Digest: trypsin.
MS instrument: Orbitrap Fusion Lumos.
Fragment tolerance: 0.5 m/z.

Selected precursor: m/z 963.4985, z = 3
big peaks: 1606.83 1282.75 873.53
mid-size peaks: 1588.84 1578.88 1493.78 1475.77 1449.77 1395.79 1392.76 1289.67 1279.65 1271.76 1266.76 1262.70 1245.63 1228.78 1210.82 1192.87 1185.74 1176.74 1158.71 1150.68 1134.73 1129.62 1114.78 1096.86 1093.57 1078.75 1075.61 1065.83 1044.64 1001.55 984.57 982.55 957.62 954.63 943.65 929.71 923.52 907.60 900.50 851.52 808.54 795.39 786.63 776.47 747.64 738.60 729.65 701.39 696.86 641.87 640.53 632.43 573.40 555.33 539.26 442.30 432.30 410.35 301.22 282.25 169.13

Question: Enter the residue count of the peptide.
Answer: 28 residues in total.

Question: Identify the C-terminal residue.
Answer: Lysine, written K.

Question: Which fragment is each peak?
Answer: 301.22 -> y3 +PGK, 432.30 -> y4 +M, 632.43 -> y6 +SI, 776.47 -> y8 +GS, 873.53 -> y9 +P, 1001.55 -> y10 +Q, 1114.78 -> y11 +L, 1282.75 -> y13 +PA, 641.87 -> y13^2, 1395.79 -> y14 +L, 923.52 -> b8, 1093.57 -> b10 +GL, 1150.68 -> b11 +G, 1279.65 -> b12 +E, 640.53 -> b12^2, 1392.76 -> b13 +I, 696.86 -> b13^2, 1493.78 -> b14 +T, 747.64 -> b14^2, 1606.83 -> b15 +L, 701.39 -> y7-H2O, 984.57 -> y10-NH3, 1176.74 -> y24-H2O^2, 1075.61 -> b10-H2O, 1262.70 -> b12-NH3, 1475.77 -> b14-H2O, 738.60 -> b14-H2O^2, 1588.84 -> b15-H2O, 1185.74 -> y12 or y24^2, 957.62 -> precursor-H2O^3

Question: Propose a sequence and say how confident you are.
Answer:
- WMNSGPIHGLGEITLPALQPGSSIMPGK (99%)

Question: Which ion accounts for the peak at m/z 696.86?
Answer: The identity of the m/z 696.86 peak is b13^2: the first 13 residues (WMNSGPIHGLGEI), charge 2+.

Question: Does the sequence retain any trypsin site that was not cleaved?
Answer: Missed cleavages: none.

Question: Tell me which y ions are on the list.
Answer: y3, y4, y6, y8, y9, y10, y11, y13 and y14.